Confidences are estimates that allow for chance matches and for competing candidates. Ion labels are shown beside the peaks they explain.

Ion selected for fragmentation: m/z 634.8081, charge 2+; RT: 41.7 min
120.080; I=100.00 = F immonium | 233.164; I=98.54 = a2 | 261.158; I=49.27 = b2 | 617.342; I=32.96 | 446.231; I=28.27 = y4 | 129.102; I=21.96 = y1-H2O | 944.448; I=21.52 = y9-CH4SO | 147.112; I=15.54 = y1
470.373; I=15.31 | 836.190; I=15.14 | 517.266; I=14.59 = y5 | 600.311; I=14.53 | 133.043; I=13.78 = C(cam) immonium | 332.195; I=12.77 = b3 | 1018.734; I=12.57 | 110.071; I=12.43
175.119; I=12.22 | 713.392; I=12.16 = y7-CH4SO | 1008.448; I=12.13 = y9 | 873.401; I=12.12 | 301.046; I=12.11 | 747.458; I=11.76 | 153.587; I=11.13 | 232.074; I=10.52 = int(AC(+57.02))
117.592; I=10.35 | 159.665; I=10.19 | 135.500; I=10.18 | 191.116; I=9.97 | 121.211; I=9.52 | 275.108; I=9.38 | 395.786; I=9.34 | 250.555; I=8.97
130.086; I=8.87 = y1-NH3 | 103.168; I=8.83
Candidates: {"LFAC(+57.02)LM(+15.99)AGNQK": "near certain"}
Elemental formula: C54H89N15O16S2; Mass error: -2.9 ppm; Matched intensity: 63%; Backbone bonds with an ion: 5 of 10; Protein's organism: Nitrospira moscoviensis; Residues whose order the peaks leave open: L1-F2, C4-M6, G8-Q10

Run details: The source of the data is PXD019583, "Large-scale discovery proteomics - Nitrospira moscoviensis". Source organism: Nitrospira moscoviensis. Soluble proteins: bead/sonication lysis, TCA precipitation, urea, DTT/IAM, trypsin, high pH RP fractionation (8 fractions). Membranes: French press, ultracentrifugation, DDM solubilisation, LysC/trypsin/chymotrypsin digests, Oasis HLB. Nano-LC DDA on Q Exactive Plus, duplicate injections. The sample: run type: fraction series; strain: M-1; genome: NZ_CP011801.1; material: cells; medium: NOB mineral salts medium with nitrite; setting: membrane bioreactor, steady state; extract: soluble protein fraction, high pH reversed-phase fractionated; fraction: high pH fraction 6. The sample was digested using trypsin.